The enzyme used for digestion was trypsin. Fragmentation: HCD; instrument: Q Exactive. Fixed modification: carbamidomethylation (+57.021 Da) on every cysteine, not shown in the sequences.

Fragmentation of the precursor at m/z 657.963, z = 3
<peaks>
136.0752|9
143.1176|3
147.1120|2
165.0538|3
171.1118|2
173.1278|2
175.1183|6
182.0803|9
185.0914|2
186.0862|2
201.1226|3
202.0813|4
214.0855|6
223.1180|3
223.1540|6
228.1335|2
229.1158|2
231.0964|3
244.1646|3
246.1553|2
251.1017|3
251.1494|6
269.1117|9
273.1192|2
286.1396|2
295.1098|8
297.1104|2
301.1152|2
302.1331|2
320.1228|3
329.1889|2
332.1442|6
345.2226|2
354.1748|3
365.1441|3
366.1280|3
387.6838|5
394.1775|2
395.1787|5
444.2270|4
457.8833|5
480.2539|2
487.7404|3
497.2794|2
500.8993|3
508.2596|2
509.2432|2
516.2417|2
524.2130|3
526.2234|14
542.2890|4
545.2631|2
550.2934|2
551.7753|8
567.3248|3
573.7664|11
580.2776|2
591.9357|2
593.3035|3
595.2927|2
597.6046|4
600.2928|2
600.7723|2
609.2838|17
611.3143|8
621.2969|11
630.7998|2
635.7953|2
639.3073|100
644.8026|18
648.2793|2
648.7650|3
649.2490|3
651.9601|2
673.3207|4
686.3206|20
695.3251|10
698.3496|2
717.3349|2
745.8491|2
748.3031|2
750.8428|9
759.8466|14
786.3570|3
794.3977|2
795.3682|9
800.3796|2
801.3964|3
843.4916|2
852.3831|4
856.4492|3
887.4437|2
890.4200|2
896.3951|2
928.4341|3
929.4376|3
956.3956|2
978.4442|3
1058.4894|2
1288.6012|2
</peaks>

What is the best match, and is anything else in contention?
1. HIQSNHGLSGDAATEANSY, probability 0.99

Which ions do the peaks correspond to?
immonium Y = 136.0752; y1 = 182.0803; a2 = 223.1540; y2-H2O = 251.1017; b2 = 251.1494; y2 = 269.1117; internal-ANS = 273.1192; internal-ATE = 302.1331; y3-H2O = 365.1441; y3-NH3 = 366.1280; b7++ = 387.6838; b8++ = 444.2270; b9++ = 487.7404; b11++ = 573.7664; b5 = 580.2776; b12-NH3++ = 600.7723; b12++ = 609.2838; b13-H2O++ = 635.7953; b13++ = 644.8026; p-H2O+++ = 651.9601; b14-H2O++ = 686.3206; b14++ = 695.3251; b6 = 717.3349; b15-H2O++ = 750.8428; b15++ = 759.8466; b16-H2O++ = 786.3570; b16++ = 795.3682; b17++ = 852.3831; b8 = 887.4437; b13 = 1288.6012

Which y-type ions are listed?
y1 and y2.